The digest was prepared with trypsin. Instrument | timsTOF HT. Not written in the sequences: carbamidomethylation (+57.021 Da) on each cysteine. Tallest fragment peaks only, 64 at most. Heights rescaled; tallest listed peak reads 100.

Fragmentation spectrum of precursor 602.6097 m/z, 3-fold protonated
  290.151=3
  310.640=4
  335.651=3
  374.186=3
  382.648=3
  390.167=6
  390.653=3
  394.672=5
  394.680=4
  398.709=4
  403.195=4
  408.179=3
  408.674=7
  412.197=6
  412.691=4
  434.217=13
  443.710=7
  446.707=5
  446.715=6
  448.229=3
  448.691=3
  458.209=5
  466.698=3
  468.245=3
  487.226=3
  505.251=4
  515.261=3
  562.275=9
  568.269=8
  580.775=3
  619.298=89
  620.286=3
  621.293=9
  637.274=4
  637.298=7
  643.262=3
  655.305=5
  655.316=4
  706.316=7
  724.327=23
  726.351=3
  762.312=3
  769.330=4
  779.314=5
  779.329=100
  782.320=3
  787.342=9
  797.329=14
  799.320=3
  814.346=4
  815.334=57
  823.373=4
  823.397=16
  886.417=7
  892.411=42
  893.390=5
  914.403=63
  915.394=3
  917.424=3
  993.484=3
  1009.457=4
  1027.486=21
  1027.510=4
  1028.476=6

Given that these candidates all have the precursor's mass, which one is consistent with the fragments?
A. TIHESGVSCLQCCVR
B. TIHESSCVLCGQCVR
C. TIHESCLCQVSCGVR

Answer: B

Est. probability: 0.99
Fragment ions: 434.217 (y3); 562.275 (y4); 619.298 (y5); 779.329 (y6); 390.167 (y6^2+); 892.411 (y7); 446.707 (y7^2+); 568.269 (b5); 655.305 (b6); 815.334 (b7); 914.403 (b8); 1027.486 (b9); 787.342 (y13-H2O^2+); 637.298 (b6-H2O); 797.329 (b7-H2O)